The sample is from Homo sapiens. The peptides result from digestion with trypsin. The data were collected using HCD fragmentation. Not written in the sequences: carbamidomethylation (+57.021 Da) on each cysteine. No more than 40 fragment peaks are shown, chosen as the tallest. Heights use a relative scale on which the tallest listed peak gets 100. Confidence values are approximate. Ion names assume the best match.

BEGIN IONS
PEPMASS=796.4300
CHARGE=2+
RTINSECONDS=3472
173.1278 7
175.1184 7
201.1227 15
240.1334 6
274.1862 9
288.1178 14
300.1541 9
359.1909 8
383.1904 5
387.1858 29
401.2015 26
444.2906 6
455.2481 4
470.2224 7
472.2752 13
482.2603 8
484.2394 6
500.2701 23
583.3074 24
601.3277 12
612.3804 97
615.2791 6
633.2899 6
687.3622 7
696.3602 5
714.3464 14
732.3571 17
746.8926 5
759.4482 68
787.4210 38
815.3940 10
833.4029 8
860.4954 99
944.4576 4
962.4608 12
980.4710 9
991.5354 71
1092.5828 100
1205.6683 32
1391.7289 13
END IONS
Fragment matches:
mz,ion
173.1278,a2
175.1184,y1
201.1227,b2
240.1334,b3-H2O
274.1862,y2
288.1178,int(TGE)
300.1541,int(GEL)
359.1909,a4
387.1858,b4
401.2015,int(TGEL)
444.2906,y4
472.2752,a5
482.2603,b5-H2O
500.2701,b5
583.3074,b6-H2O
612.3804,y6
687.3622,y13-H2O(2+)
714.3464,b7-H2O
732.3571,b7
746.8926,y14(2+)
759.4482,y7
787.4210,prec-H2O(2+)
815.3940,b8-H2O
833.4029,b8
860.4954,y8
962.4608,b9-H2O
980.4710,b9
991.5354,y9
1092.5828,y10
1205.6683,y11
1391.7289,y13
Proposed peptide: VTGELTMTFPAGIVR
Confidence: very high
Chemical formula: C71H118N18O21S; Error: +0.9 ppm; Backbone bonds with an ion: 11 of 14; Species: Homo sapiens